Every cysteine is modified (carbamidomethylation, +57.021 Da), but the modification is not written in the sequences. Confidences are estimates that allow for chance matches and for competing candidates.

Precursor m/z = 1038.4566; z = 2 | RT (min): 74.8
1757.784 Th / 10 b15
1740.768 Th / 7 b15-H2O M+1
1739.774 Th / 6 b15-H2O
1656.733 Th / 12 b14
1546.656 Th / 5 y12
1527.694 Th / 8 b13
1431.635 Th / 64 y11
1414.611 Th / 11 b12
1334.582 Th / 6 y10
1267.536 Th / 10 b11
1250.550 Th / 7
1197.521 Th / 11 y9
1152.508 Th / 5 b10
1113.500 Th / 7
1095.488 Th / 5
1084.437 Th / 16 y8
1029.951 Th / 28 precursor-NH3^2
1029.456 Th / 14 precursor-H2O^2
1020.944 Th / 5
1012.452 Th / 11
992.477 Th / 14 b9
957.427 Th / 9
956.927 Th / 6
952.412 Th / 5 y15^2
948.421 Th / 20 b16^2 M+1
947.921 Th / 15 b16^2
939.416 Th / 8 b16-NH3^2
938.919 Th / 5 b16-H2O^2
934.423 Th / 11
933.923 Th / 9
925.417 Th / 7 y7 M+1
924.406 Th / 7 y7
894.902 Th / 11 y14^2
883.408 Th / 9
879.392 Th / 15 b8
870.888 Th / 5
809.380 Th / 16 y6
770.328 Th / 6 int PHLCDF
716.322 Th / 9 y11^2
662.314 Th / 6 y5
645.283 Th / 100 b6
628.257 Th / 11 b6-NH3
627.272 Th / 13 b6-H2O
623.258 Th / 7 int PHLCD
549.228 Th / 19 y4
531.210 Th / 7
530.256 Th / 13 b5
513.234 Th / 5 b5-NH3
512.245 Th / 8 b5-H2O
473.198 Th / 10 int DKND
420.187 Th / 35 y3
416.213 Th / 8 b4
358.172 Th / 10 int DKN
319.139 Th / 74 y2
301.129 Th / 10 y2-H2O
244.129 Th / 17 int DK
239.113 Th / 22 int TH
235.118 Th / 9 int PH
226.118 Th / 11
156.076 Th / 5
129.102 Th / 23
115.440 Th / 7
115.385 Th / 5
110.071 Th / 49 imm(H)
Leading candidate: ATDKNDPHLCDFIETHY
Certainty: secure, 99%
Not ruled out: none
Modifications: only the fixed ones
Chemical formula: C90H130N24O31S
Calculated mass: 2074.9055 Da
Matched intensity: 85%
Backbone bonds with an ion: 15 of 16
Neutral mass: 2074.899 Da

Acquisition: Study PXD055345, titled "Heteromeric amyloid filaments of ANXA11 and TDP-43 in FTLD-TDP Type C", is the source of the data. Organism: Homo sapiens. Experimental condition: material: prefrontal cortex, sarkosyl-insoluble filament extract; clinical group: FTLD-TDP type C; extract: sarkosyl-insoluble, chymotrypsin digest; fraction: 2. The proteins underwent chymotrypsin digestion. Instrument: Q Exactive Plus (fragmentation by HCD).